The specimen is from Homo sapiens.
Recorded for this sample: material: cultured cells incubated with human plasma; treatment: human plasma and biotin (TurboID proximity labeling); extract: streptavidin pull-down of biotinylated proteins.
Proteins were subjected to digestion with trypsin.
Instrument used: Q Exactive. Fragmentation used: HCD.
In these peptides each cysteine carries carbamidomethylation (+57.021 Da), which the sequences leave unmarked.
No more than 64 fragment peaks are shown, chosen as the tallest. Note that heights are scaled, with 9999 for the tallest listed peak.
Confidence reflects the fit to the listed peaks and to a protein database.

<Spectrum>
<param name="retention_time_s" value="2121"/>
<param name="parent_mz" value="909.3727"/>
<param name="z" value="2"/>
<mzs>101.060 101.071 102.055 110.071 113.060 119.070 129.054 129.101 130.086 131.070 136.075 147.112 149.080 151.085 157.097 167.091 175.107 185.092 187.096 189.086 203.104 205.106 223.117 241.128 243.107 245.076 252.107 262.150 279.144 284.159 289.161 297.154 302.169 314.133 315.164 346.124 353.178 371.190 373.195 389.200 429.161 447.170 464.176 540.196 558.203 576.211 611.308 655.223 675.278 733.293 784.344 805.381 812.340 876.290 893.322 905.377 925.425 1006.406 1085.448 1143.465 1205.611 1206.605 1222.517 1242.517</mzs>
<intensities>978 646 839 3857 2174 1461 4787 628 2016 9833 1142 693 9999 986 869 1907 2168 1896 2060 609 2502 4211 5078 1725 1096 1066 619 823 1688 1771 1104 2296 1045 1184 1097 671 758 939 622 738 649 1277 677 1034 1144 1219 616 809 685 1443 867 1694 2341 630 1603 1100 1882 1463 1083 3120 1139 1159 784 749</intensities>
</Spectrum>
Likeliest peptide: TTEDEVHICHNQDGY - firm
Mods: only the fixed ones
Calculated monoisotopic mass: 1816.7322 Da
Explained intensity: 34%
Bond coverage: 8 of 14
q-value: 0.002
Source protein: Low-density lipoprotein receptor (LDLR, P01130)
Location: 831-845
Measured neutral mass: 1816.731 Da
Peak identities:
733.293,y6+
893.322,y7+
1006.406,y8+
1143.465,y9+
1242.517,y10+
203.104,b2+
447.170,b4+
576.211,b5+
675.278,b6+
812.340,b7+
925.425,b8+
1085.448,b9+
1222.517,b10+
464.176,y4-H2O+
876.290,y7-NH3+
185.092,b2-H2O+
314.133,b3-H2O+
429.161,b4-H2O+
558.203,b5-H2O+
175.107,a2+
784.344,a7+
346.124,int TED
540.196,int CHNQ
101.071,Imm-Q
102.055,Imm-E
110.071,Imm-H
136.075,Imm-Y